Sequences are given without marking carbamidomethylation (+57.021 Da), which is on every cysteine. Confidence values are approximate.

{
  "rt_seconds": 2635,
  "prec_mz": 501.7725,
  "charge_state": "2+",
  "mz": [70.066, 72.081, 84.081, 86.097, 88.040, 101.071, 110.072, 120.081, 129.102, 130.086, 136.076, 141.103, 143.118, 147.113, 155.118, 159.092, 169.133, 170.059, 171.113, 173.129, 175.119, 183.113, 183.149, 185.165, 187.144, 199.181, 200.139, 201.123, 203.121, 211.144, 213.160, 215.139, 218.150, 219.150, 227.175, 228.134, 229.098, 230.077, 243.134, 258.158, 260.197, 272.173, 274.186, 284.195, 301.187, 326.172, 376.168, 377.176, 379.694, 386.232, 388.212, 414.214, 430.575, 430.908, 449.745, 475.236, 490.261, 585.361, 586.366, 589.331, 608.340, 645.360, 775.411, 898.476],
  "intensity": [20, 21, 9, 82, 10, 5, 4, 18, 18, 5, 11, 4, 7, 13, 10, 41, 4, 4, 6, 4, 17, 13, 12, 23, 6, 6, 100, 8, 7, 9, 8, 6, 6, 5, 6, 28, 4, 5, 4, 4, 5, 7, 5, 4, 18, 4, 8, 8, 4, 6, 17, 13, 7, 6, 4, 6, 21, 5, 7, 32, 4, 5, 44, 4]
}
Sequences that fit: {"NLWVISDR": 0.98}
PTMs: none
Calculated mass: 1001.5294 Da
Share of listed intensity explained: 60%
From protein: Protein yellow (PSYICH_LOCUS8582, A0A9P0GG44)
Taxon: Psylliodes chrysocephalus
Observed mass: 1001.530 Da
Residues whose order the peaks leave open: N1-L2, S6-D7
Explained peaks:
  175.119 y_1
  377.176 y_3
  490.261 y_4
  589.331 y_5
  775.411 y_6
  388.212 y_6(2+)
  228.134 b_2
  414.214 b_3
  379.694 y_6-17(2+)
  200.139 a_2
  173.129 IS-28 internal
  183.113 IS-18 internal
  185.165 VI-28 internal
  201.123 IS internal
  213.160 VI internal
  72.081 imm(V)
  86.097 imm(L/I)
  88.040 imm(D)
  159.092 imm(W)

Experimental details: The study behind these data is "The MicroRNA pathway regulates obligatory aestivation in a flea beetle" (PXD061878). Taxonomy: Psylliodes chrysocephalus. Conditions of this sample: material: whole body, adult females (pool of 4). The protease used was trypsin. Acquired on Q Exactive with HCD.